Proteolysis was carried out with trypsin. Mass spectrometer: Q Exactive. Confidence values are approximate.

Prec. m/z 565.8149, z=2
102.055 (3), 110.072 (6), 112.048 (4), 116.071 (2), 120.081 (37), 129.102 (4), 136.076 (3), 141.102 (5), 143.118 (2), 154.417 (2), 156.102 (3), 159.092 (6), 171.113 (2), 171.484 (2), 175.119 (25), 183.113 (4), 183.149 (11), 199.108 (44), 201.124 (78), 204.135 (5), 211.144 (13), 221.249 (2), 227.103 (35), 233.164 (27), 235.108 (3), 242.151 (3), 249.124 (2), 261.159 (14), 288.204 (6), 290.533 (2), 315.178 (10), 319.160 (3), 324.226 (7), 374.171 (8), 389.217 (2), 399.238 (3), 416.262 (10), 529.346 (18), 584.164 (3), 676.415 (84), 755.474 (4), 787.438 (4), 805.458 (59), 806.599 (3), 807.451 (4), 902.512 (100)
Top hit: DIPEFLQLR, high
Elemental formula: C52H83N13O15
Precursor mass error: +1.8 ppm
Explained intensity: 86%
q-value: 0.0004
Precursor neutral mass: 1129.615 Da
Order not fixed by the main ion series: D1-I2
Fragment matches:
ion	m/z
imm E	102.055
imm F	120.081
y1	175.119
int. IP-CO	183.149
int. PE-CO	199.108
a2	201.124
int. IP	211.144
int. PE	227.103
int. FL-CO	233.164
int. LQ	242.151
int. FL	261.159
y2	288.204
int. PEF	374.171
int. FLQ	389.217
y3-NH3	399.238
y3	416.262
y4	529.346
y5	676.415
y6	805.458
y7	902.512